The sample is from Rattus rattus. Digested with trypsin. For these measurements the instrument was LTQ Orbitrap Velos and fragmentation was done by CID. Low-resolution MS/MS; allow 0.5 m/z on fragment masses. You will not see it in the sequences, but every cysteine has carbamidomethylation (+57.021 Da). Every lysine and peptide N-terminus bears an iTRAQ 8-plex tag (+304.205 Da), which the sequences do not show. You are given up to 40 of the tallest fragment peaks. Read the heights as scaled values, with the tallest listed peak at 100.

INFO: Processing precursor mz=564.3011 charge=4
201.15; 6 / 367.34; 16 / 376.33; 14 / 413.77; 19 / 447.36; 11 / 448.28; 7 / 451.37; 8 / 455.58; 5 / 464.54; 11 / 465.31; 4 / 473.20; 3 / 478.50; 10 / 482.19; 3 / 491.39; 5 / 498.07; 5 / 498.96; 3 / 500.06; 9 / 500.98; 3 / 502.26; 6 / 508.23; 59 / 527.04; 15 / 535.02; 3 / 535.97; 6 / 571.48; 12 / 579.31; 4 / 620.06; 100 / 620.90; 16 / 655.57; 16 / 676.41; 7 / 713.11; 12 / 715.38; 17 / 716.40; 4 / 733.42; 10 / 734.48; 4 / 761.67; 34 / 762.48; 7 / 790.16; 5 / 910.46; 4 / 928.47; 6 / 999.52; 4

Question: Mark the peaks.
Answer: 367.34 = b5(2+); 376.33 = b1; 413.77 = y12(3+); 447.36 = b2; 478.50 = y9(2+); 508.23 = y15(3+); 527.04 = y10-18(2+) or y16(3+); 535.97 = y10(2+); 571.48 = y11(2+); 620.06 = y12(2+); 655.57 = y13(2+); 676.41 = b4; 713.11 = y14(2+); 715.38 = b5-18; 733.42 = b5; 734.48 = b5 isotope; 761.67 = y15(2+); 790.16 = y16(2+); 928.47 = b7-17; 999.52 = b8-17

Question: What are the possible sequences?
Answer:
- AADNGPDAPADGLANRVVAR (firm, 99%)

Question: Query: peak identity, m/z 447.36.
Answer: m/z 447.36: b2, the first 2 residues (AA), charge 1+.

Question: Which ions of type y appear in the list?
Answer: y9, y10, y11, y12, y13, y14, y15 and y16.

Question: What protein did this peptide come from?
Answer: Protein FAM246A-like (LOC120095536, A0A8I6AW96, Rattus norvegicus), residues 193 to 212.